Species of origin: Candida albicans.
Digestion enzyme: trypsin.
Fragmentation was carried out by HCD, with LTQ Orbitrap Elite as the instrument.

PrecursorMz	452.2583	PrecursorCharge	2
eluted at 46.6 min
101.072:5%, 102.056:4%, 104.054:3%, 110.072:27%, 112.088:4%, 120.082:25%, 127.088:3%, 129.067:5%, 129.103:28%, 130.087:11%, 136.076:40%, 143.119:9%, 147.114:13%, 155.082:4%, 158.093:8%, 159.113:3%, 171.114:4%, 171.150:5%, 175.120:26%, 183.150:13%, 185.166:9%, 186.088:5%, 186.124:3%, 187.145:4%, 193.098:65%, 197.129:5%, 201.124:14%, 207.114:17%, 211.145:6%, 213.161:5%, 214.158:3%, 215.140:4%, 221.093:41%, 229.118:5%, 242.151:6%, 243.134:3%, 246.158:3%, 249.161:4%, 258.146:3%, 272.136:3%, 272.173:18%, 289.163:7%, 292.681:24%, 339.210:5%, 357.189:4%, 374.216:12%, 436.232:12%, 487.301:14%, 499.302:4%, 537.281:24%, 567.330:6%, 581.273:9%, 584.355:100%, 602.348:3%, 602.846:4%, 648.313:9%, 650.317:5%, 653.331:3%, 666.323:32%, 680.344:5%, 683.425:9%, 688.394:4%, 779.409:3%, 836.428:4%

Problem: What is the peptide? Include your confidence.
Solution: GYVPLQAR
ID confidence: 0.99

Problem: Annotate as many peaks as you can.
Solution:
175.120 y1
246.158 y2
374.216 y3
487.301 y4
584.355 y5
292.681 y5^2+
683.425 y6
221.093 b2
158.093 y1-NH3
357.189 y3-NH3
567.330 y5-NH3
193.098 a2
183.150 int. PL-CO
197.129 int. VP
211.145 int. PL
214.158 int. LQ-CO
242.151 int. LQ
101.072 imm(Q)
112.088 imm(R-NH3)
136.076 imm(Y)

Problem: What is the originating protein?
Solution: Mitochondrial 54S ribosomal protein YmL10/YmL18 (MRPL10, Q59ZI7), residues 201 to 208.